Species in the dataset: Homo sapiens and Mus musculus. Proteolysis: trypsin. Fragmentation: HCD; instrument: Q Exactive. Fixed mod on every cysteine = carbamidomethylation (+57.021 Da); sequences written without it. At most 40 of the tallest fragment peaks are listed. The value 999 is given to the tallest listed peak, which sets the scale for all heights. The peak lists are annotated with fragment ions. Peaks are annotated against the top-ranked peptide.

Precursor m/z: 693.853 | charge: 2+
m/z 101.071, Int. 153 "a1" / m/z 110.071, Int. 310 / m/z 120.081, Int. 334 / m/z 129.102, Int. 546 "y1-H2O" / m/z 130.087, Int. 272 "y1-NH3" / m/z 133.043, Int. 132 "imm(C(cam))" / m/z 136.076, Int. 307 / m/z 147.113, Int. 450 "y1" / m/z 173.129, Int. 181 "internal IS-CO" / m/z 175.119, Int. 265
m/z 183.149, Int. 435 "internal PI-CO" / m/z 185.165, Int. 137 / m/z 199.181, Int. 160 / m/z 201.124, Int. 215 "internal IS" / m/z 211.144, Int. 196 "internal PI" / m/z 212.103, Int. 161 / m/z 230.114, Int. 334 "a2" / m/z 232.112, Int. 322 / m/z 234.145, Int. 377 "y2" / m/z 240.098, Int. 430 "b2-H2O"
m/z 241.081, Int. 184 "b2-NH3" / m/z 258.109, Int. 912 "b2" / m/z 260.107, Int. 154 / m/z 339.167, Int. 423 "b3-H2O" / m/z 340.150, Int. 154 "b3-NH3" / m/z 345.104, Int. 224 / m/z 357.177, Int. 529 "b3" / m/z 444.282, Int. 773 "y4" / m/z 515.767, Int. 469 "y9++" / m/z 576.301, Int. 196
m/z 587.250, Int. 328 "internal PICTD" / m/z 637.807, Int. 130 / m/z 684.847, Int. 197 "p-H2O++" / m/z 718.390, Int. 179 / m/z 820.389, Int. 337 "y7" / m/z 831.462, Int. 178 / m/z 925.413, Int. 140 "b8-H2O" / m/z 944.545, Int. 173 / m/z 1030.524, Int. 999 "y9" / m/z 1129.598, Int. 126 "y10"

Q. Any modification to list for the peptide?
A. No modification to report.

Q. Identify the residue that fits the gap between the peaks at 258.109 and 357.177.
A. Gap 99.068: valine (V), residue mass 99.068.

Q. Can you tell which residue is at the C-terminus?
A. K = lysine.

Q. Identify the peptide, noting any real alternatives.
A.
- QEVPICTDPISK (prob. 99%)

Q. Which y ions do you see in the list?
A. y1, y2, y4, y7, y9 and y10.

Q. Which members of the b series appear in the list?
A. b2 and b3.

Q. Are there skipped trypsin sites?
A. There are none.